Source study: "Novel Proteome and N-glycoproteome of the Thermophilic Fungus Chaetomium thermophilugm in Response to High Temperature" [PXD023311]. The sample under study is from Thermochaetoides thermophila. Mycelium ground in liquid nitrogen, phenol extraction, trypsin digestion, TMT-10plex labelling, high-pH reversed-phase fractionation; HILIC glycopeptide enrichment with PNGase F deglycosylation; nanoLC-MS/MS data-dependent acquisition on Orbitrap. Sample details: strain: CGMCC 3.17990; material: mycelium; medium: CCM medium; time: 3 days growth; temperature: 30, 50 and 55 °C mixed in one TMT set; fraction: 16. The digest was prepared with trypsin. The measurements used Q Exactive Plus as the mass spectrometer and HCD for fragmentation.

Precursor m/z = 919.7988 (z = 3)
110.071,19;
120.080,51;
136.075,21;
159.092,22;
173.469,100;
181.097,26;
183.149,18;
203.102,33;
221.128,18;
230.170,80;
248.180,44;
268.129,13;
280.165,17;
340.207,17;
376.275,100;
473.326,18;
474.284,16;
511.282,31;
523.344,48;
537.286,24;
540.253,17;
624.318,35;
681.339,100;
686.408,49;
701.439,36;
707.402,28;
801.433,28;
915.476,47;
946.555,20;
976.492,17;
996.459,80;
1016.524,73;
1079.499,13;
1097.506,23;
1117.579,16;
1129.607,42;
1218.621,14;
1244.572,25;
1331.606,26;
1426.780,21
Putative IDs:
* (+229.16)-SGYSGPW(+31.99)TFSPTVLTNDYFK(+229.16) | high, 90%
Modifications: a TMT 6/10/11-plex tag on the N-terminus, dioxidation on W7 and a TMT 6/10/11-plex tag on K20
Precursor mass error: +0.2 ppm
Precursor neutral mass: 2756.375 Da
Labelled peaks:
Imm-F: 120.080
Imm-Y: 136.075
Imm-W: 159.092
tag ion: 230.170
y_1: 376.275
y_2: 523.344
b_3: 537.286
b_4: 624.318
b_5: 681.339
y_3: 686.408
y_4: 801.433
y_5: 915.476
b_7: 996.459
y_6: 1016.524
b_8-H2O: 1079.499
b_8: 1097.506
y_7: 1129.607
b_9: 1244.572
b_10: 1331.606
y_10: 1426.780